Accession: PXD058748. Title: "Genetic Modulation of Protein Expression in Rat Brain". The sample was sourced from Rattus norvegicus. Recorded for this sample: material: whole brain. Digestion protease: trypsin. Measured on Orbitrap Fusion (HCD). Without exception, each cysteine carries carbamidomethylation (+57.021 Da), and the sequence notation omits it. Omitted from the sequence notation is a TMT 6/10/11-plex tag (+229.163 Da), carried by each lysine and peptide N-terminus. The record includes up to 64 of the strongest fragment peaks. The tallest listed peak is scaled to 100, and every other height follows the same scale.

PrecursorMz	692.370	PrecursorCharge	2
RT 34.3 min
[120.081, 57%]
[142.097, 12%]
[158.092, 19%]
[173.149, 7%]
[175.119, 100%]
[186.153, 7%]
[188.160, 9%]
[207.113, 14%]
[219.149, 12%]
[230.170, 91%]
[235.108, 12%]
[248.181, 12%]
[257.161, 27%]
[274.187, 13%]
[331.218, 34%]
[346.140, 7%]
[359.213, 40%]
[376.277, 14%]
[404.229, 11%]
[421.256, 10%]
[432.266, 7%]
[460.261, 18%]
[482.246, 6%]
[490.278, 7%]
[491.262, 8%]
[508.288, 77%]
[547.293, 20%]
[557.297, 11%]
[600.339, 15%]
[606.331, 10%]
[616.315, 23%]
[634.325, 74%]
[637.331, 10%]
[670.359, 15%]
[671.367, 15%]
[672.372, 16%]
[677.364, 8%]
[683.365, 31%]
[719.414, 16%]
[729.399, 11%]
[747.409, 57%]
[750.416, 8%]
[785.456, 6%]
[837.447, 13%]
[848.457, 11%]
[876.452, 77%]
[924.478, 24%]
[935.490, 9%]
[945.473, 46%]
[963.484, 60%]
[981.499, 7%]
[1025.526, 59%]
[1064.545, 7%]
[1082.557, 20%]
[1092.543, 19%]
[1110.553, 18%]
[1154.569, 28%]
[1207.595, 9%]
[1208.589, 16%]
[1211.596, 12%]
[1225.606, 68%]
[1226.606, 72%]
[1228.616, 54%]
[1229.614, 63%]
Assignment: ETSSLESFVR [99%]
PTMs: only the fixed ones; Theoretical neutral mass: 1382.7244 Da; Bonds covered: 9 of 9; Order taken from the database: none
Assignments:
[120.081, 57%] imm F
[142.097, 12%] ?
[158.092, 19%] y1-NH3
[173.149, 7%] ?
[175.119, 100%] y1
[186.153, 7%] ?
[188.160, 9%] ?
[207.113, 14%] int(SF-CO)
[219.149, 12%] ?
[230.170, 91%] intact tag
[235.108, 12%] int(SF)
[248.181, 12%] ?
[257.161, 27%] y2-NH3
[274.187, 13%] y2
[331.218, 34%] a1
[346.140, 7%] ?
[359.213, 40%] b1
[376.277, 14%] ?
[404.229, 11%] y3-NH3
[421.256, 10%] y3
[432.266, 7%] a2
[460.261, 18%] b2
[482.246, 6%] ?
[490.278, 7%] y4-H2O
[491.262, 8%] y4-NH3
[508.288, 77%] y4
[547.293, 20%] b3
[557.297, 11%] ?
[600.339, 15%] ?
[606.331, 10%] a4
[616.315, 23%] b4-H2O
[634.325, 74%] b4
[637.331, 10%] y5
[670.359, 15%] ?
[671.367, 15%] ?
[672.372, 16%] ?
[677.364, 8%] ?
[683.365, 31%] parent-H2O++
[719.414, 16%] a5
[729.399, 11%] b5-H2O
[747.409, 57%] b5
[750.416, 8%] y6
[785.456, 6%] ?
[837.447, 13%] y7
[848.457, 11%] a6
[876.452, 77%] b6
[924.478, 24%] y8
[935.490, 9%] a7
[945.473, 46%] b7-H2O
[963.484, 60%] b7
[981.499, 7%] ?
[1025.526, 59%] y9
[1064.545, 7%] ?
[1082.557, 20%] a8
[1092.543, 19%] b8-H2O
[1110.553, 18%] b8
[1154.569, 28%] ?
[1207.595, 9%] ?
[1208.589, 16%] ?
[1211.596, 12%] ?
[1225.606, 68%] ?
[1226.606, 72%] ?
[1228.616, 54%] ?
[1229.614, 63%] ?